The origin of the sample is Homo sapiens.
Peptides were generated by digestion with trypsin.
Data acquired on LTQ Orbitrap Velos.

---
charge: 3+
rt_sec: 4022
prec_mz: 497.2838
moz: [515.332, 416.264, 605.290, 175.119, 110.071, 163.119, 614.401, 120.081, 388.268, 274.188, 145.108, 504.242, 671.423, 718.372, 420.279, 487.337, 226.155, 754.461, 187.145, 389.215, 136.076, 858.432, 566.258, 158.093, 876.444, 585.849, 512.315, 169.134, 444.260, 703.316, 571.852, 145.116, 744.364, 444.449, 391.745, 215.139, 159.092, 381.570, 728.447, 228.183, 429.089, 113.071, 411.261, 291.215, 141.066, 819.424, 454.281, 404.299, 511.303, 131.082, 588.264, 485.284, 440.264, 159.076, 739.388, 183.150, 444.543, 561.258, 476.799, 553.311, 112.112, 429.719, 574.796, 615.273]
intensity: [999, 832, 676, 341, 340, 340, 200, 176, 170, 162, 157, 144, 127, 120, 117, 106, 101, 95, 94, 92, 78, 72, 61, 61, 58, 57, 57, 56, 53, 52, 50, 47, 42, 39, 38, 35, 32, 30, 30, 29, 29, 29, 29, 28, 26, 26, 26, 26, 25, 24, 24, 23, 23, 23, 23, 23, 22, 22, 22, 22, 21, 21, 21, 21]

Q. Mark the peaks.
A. internal-GT-CO = 131.082; internal-GT-H2O = 141.066; y1-NH3 = 158.093; internal-GT = 159.076; y1 = 175.119; internal-TI-CO = 187.145; internal-TI = 215.139; y2 = 274.188; a3 = 388.268; y3 = 389.215; b3 = 416.264; y8-H2O 2+ = 429.719; a4 = 487.337; y4 = 504.242; b4 = 515.332; y5-NH3 = 588.264; y5 = 605.290; b5 = 614.401; b6 = 671.423; y6 = 718.372; b7-H2O = 754.461; y7 = 819.424; y8-H2O = 858.432; y8 = 876.444

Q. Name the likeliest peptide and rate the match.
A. (+144.10)-TAVVVGTITDDVR - 0.99

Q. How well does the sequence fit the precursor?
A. Referenced to the computed m/z of 497.2829, the error is +1.8 ppm.

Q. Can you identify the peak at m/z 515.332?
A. The ion b4 accounts for m/z 515.332: the first 4 residues (TAVV), charge 1+.